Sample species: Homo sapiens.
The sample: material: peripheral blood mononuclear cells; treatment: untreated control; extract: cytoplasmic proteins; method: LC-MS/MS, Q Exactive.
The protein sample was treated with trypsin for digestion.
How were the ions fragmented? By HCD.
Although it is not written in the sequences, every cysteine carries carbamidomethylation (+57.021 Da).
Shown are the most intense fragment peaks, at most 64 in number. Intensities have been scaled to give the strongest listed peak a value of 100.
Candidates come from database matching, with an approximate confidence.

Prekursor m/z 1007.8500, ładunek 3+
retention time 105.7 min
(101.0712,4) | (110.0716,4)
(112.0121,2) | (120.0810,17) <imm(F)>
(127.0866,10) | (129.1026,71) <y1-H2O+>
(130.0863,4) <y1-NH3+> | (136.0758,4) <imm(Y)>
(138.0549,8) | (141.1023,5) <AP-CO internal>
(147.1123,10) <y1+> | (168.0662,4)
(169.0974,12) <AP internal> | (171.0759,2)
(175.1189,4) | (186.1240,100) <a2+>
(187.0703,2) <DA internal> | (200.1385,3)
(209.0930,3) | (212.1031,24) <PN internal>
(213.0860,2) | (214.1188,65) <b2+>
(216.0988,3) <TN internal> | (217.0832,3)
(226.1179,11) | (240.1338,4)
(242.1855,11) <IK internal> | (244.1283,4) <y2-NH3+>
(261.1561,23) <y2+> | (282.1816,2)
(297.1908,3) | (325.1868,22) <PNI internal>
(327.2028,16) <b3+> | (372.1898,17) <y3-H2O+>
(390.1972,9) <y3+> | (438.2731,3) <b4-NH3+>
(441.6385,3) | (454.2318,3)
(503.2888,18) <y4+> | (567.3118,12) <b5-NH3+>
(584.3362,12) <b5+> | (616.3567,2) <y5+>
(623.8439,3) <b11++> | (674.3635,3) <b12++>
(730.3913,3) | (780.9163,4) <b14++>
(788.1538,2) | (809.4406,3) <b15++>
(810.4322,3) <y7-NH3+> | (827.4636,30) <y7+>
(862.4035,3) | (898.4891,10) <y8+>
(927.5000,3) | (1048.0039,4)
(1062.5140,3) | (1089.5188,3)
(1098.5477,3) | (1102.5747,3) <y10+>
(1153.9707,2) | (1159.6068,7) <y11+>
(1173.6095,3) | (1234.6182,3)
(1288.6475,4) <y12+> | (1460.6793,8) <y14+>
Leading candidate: NVIKEKYGKDATNVGDEGGFAPNILENK as its M+1 isotope (probable)
PTMs: none; Chemical formula: C132H210N36O45; Calculated mass: 3019.5251 Da; Source protein: Alpha-enolase (ENO1, P06733); Position in protein: 194-221; Observed mass: 3020.528 Da (M+1 peak); Order not fixed by the main ion series: N1-V2, K4-E5, K6-A11, N13-V14, G19-F20, P22-N23